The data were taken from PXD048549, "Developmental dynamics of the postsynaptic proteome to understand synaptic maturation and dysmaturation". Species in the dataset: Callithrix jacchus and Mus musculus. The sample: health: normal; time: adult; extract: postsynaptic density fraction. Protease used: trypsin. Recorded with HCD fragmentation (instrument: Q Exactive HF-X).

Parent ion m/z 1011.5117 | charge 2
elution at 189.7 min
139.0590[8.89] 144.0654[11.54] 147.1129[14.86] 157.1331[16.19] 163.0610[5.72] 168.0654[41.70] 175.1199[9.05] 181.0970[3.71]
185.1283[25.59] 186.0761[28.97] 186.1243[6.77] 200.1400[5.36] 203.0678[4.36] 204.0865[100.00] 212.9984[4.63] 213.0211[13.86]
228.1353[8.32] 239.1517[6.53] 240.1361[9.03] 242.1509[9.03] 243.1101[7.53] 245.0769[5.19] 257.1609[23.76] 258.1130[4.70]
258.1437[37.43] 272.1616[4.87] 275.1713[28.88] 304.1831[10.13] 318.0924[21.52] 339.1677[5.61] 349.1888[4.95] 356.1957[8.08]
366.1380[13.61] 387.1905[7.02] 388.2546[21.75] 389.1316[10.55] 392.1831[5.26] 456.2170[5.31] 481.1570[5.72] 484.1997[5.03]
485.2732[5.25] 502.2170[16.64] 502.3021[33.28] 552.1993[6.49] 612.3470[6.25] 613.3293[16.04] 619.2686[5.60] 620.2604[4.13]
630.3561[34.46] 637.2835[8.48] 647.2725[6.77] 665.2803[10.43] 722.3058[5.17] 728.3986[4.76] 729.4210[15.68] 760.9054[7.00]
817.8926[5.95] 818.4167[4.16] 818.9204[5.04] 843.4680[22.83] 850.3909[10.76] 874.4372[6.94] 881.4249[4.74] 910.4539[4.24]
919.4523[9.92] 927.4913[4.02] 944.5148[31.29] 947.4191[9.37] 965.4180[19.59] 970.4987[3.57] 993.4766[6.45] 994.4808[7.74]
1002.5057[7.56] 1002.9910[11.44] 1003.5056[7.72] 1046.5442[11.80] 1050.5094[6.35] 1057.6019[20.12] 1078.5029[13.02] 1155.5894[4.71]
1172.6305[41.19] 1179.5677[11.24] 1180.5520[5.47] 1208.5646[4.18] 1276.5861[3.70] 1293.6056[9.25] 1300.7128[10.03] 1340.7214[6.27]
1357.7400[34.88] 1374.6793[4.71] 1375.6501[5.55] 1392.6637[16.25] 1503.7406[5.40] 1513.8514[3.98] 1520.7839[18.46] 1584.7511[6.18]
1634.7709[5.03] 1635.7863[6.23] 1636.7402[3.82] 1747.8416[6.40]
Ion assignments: 147.1129 [y1]; 157.1331 [a2]; 185.1283 [b2]; 186.1243 [internal-GK]; 200.1400 [internal-VQ-CO]; 203.0678 [internal-SD]; 228.1353 [internal-VQ]; 242.1509 [internal-LQ]; 243.1101 [internal-QN]; 257.1609 [y2-H2O]; 258.1437 [y2-NH3]; 272.1616 [b3]; 275.1713 [y2]; 318.0924 [internal-SDD]; 349.1888 [internal-YGK]; 356.1957 [internal-QNL]; 387.1905 [b4]; 388.2546 [y3]; 389.1316 [internal-ASDD]; 456.2170 [internal-NVQN]; 481.1570 [internal-SDDY]; 484.1997 [b5-H2O]; 485.2732 [y4-NH3]; 502.2170 [b5]; 502.3021 [y4]; 613.3293 [y5-NH3]; 630.3561 [y5]; 637.2835 [a6]; 647.2725 [b6-H2O]; 665.2803 [b6]; 722.3058 [b7]; 729.4210 [y6]; 760.9054 [y13^2]; 817.8926 [b15^2]; 818.4167 [y14^2]; 818.9204 [y14^2 M+1]; 843.4680 [y7]; 850.3909 [b8]; 874.4372 [b16^2]; 910.4539 [y16-H2O^2]; 919.4523 [y16^2]; 927.4913 [y8-NH3]; 944.5148 [y8]; 947.4191 [b9-H2O]; 965.4180 [b9]; 1002.5057 [precursor-H2O^2]; 1002.9910 [precursor-NH3^2]; 1050.5094 [a10]; 1057.6019 [y9]; 1078.5029 [b10]; 1155.5894 [y10-NH3]; 1172.6305 [y10]; 1179.5677 [b11]; 1276.5861 [b12-NH3]; 1293.6056 [b12]; 1300.7128 [y11]; 1340.7214 [y12-NH3]; 1357.7400 [y12]; 1374.6793 [b13-H2O]; 1375.6501 [b13-NH3]; 1392.6637 [b13]; 1520.7839 [y13]; 1634.7709 [b15]; 1635.7863 [b15 M+1]; 1747.8416 [b16]
What it could be: {"LASDDYGKDLTNVQNLQK": 0.99}
Theoretical neutral mass: 2021.0065 Da
Error: +1.1 ppm
Residues whose order the peaks leave open: L1-A2